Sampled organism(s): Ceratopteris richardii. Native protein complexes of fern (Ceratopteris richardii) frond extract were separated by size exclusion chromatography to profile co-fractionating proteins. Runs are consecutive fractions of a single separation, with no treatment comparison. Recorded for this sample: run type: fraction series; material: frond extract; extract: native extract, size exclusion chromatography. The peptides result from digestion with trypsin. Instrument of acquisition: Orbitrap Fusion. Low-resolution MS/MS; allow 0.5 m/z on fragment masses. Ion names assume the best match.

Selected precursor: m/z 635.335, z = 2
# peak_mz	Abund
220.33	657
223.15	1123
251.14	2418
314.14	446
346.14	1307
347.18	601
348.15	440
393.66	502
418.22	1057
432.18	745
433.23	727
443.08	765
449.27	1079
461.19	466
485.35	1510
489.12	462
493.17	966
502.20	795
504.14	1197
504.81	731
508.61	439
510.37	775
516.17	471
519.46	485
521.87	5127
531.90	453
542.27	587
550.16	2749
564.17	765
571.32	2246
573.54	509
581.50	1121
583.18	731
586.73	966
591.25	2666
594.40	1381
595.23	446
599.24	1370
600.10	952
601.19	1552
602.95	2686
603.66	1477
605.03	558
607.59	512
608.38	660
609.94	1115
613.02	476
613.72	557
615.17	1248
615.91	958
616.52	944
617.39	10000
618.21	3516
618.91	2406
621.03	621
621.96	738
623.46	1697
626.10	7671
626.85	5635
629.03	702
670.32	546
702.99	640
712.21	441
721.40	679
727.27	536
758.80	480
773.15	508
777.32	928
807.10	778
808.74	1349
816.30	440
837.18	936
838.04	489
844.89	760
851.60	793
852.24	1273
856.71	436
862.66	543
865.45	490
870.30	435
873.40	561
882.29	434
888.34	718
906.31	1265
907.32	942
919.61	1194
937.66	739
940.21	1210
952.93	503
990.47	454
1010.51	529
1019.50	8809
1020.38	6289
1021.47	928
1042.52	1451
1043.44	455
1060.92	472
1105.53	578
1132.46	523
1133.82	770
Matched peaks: 777.32 y7; 906.31 y8; 1019.50 y9; 1132.46 y10; 251.14 b2; 493.17 b4; 550.16 b5; 1010.51 b9; 888.34 y8-H2O; 346.14 b3-H2O; 1105.53 b10-H2O; 223.15 a2; 626.10 parent-H2O²⁺; 907.32 y8+i; 1020.38 y9+i
Sequences that fit:
- HIIEGTQAC(+57.02)LK: 0.99
Chemical formula: C54H92N16O17S | Calculated monoisotopic mass: 1268.6547 Da | Bonds covered: 6 of 10 | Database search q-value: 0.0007 | Source protein: NADP-dependent oxidoreductase domain-containing protein (KP509_39G025400, A0A8T2PZL6) | Position in protein: 107-117 | Residues whose order the peaks leave open: T6-C9, L10-K11